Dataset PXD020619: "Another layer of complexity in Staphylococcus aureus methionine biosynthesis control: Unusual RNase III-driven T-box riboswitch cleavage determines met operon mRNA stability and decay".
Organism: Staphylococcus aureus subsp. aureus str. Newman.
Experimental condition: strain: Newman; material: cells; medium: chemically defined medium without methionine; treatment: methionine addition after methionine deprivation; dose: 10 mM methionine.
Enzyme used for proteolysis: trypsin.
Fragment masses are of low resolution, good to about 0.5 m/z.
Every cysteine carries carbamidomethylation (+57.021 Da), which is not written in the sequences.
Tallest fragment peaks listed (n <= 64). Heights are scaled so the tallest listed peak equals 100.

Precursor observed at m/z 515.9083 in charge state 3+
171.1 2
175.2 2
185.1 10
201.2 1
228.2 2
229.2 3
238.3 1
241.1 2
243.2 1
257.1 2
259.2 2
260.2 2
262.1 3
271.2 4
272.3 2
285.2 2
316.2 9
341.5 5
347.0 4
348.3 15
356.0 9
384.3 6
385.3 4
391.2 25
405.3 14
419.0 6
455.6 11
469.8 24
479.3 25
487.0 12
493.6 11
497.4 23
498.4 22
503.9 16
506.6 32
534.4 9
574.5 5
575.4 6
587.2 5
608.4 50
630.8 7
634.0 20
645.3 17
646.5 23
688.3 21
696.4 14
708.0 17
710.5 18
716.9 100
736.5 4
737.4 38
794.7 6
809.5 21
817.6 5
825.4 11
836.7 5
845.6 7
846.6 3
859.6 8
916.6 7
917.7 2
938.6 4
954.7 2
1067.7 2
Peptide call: IGDR[Label:13C(6)15N(4)]EEVEEMYR[Label:13C(6)15N(4)]
Estimated probability: 99%
Monoisotopic mass: 1544.7044 Da
Share of listed intensity explained: 50%
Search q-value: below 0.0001
Protein match: Uncharacterized protein (NWMN_1354, A0A0H3KCS1)
Protein's organism: Staphylococcus aureus
Labelled peaks: 716.9 = y(11)++, 608.4 = y(4), 737.4 = y(5), 479.3 = y(3), 469.8 = b(8)++, 809.5 = b(7), 688.3 = y(10)++, 710.5 = b(6), 708.0 = y(11)-H2O++, 348.3 = y(2), 405.3 = b(7)++, 534.4 = b(9)++, 356.0 = b(6)++, 419.0 = y(6)++, 938.6 = b(8), 171.1 = b(2), 1067.7 = b(9)